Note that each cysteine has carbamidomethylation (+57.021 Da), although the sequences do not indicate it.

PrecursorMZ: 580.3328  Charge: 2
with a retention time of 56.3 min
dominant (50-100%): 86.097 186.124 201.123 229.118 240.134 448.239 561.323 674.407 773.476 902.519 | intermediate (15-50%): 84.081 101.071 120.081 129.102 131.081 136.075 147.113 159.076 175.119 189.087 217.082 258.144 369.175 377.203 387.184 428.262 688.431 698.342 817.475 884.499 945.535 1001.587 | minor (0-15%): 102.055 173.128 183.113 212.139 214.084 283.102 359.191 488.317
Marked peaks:
- y1, 147.113
- y3, 377.203
- y4, 448.239
- y5, 561.323
- y6, 674.407
- y7, 773.476
- y8, 902.519
- y9, 1001.587
- b2, 159.076
- b3, 258.144
- b4, 387.184
- b9, 884.499
- y1-H2O, 129.102
- y3-H2O, 359.191
- b3-H2O, 240.134
- b4-H2O, 369.175
- a2, 131.081
- int(TV-CO), 173.128
- int(TV-H2O), 183.113
- int(TV), 201.123
- int(VE), 229.118
- immonium K-NH3, 84.081
- immonium L/I, 86.097
- immonium E, 102.055
Best candidate: GTVEVLLATEK [confident, 99%]
Error: +1.2 ppm | Intensity explained: 73% | Backbone bonds with an ion: 9 of 10 | Species: Nasonia vitripennis | Neutral mass: 1158.651 Da

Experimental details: The origin of the sample is Nasonia vitripennis. Proteins were cut into peptides with trypsin. Spectra were acquired on Q Exactive HF.